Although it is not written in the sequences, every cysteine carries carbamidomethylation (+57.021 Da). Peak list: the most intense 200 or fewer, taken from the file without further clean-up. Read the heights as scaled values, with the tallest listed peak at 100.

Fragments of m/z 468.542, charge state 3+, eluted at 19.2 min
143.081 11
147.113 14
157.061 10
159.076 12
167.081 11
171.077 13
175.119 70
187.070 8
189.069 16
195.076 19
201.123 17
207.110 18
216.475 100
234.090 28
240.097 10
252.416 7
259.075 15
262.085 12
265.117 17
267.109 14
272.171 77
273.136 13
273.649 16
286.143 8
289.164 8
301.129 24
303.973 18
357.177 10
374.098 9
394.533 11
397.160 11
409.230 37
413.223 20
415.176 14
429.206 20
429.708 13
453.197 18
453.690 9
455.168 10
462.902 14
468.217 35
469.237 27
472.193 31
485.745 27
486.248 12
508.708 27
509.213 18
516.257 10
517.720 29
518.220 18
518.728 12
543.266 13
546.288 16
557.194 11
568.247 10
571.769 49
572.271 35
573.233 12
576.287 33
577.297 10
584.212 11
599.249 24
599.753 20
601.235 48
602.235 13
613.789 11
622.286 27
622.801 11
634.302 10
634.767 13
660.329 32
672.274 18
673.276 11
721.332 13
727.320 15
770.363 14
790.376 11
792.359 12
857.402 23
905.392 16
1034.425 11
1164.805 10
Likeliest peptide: CTGDLSGHYTHR [99%]
Mods: only the fixed ones; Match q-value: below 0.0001; Observed mass: 1402.604 Da; Order not shown by the fragments: T10-H11
Fragment annotation: 175.119 is y1, 571.769 is y10^2, 572.271 is y10^2 13C, 576.287 is y4, 234.090 is a2, 622.286 is y11^2, 485.745 is y8^2, 857.402 is y7, 429.206 is y7^2, 413.223 is y3, 770.363 is y6, 543.266 is y9^2, 429.708 is y7^2 13C, 486.248 is y8^2 13C, 262.085 is b2, 357.177 is y5^2
Looks chimeric with: HYNGEAYEDDEHHPR [z=4] - 272.171 is y2, 301.129 is b2, 409.230 is y3, 472.193 is b4, 546.288 is y4, 601.235 is b5, 672.274 is b6, 1034.425 is y8

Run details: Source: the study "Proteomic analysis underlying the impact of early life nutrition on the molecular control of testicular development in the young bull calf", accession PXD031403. Taxonomy: Bos taurus. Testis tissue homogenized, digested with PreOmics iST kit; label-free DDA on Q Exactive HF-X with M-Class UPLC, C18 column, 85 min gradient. The sample: material: testes parenchyma. Enzymatic digestion was performed using trypsin. Fragment ions were generated by HCD.